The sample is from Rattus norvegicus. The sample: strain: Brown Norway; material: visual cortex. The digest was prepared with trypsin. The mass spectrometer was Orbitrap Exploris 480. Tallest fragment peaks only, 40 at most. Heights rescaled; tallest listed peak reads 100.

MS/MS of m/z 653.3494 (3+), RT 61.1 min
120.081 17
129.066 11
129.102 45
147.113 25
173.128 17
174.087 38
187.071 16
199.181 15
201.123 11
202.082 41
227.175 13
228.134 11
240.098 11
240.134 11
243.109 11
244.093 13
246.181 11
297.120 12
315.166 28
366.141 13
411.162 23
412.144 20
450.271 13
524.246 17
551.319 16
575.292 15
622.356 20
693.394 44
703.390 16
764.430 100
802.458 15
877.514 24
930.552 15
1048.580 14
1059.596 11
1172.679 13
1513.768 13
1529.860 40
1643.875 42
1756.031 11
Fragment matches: 147.113 [y(1)], 575.292 [y(4)], 703.390 [y(5)], 802.458 [y(6)], 930.552 [y(7)], 1059.596 [y(8)], 1172.679 [y(9)], 1643.875 [y(13)], 202.082 [b(2)], 315.166 [b(3)], 129.102 [y(1)-18], 1513.768 [y(12)-17], 174.087 [a(2)]
Sequences that fit:
#1 NSLLNEDLEKVKNWQK	almost certain, 99%
Elemental formula: C86H140N24O28
Theoretical neutral mass: 1957.0269 Da
Precursor mass error: -0.3 ppm
Intensity explained: 37%
Cleavages seen: 9 of 15
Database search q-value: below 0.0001
Organism: Rattus norvegicus